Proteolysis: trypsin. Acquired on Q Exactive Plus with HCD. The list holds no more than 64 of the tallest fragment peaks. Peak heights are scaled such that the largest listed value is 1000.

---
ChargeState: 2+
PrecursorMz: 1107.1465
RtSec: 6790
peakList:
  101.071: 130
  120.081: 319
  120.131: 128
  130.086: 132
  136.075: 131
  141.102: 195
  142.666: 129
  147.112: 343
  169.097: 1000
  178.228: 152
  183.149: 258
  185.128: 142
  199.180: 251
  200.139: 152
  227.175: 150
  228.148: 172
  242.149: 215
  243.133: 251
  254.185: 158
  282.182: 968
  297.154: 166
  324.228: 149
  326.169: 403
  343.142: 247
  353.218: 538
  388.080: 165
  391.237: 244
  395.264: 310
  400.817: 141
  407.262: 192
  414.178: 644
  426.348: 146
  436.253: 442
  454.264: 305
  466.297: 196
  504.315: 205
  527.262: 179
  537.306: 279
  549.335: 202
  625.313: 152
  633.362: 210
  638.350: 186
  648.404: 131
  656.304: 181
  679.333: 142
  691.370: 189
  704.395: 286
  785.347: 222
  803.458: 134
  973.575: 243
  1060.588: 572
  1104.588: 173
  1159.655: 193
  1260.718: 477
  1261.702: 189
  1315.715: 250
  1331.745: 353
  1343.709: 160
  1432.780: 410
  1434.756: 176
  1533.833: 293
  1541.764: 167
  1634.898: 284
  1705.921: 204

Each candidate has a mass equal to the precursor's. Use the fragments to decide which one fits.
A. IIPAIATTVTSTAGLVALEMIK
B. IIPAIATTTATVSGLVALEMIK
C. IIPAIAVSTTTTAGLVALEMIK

Answer: B (IIPAIATTTATVSGLVALEMIK).

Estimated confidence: 99%
Ion assignments:
130.09 y1-NH3
147.11 y1
199.18 a2
227.18 b2
282.18 int IPA
324.23 b3
353.22 int PAIA
391.24 y3
395.26 b4
454.26 int PAIAT
633.36 y5
704.40 y6
803.46 y7
973.58 y9
1060.59 y10
1159.66 y11
1260.72 y12
1331.75 y13
1432.78 y14
1533.83 y15
1634.90 y16
1705.92 y17